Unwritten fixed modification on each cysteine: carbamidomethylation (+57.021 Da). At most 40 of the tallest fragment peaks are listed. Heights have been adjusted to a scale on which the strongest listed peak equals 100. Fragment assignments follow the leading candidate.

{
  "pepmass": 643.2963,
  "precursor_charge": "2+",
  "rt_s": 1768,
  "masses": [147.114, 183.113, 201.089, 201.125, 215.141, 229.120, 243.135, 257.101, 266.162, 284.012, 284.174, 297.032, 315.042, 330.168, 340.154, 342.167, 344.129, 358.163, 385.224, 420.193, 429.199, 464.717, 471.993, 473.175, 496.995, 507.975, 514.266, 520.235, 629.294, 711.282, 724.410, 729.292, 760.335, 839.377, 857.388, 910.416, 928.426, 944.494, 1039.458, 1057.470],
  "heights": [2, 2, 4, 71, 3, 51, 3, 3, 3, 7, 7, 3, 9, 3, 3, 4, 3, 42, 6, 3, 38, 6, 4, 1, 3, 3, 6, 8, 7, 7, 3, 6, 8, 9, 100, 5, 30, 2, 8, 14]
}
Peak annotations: y1 +K = 147.11 | y2 +H = 284.17 | y3 +T = 385.22 | y4 +E = 514.27 | y5 +D = 629.29 | y6 +M = 760.34 | y7 +P = 857.39 | y8 +A = 928.43 | y8++ = 464.72 | y9 +E = 1057.47 | b2 +DL = 229.12 | b3 +E = 358.16 | b4 +A = 429.20 | y2-H2O = 266.16 | y7-H2O = 839.38 | y7-H2O++ = 420.19 | y8-H2O = 910.42 | y9-H2O = 1039.46 | y9-H2O++ = 520.24 | b3-H2O = 340.15 | a2 = 201.13 | a3 = 330.17 | int(EA) = 201.09 | int(LE-CO) = 215.14 | int(LE) = 243.14 | int(PMD) = 344.13 | int(PMDE) = 473.18 | int(PMDETH) = 711.28
Possible identities:
1. DLEAPMDETHK, 99%
Formula: C53H84N14O21S
Share of listed intensity explained: 90%
Bond coverage: 9 of 10
From protein: Sterile alpha motif domain-containing protein 15 (SAMD15, Q9P1V8)
Residues: 121-131
Neutral mass: 1284.578 Da
Residues whose order the peaks leave open: D1-L2

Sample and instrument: Origin (species): Homo sapiens. The proteins had been digested by trypsin. The experiment used HCD for fragmentation.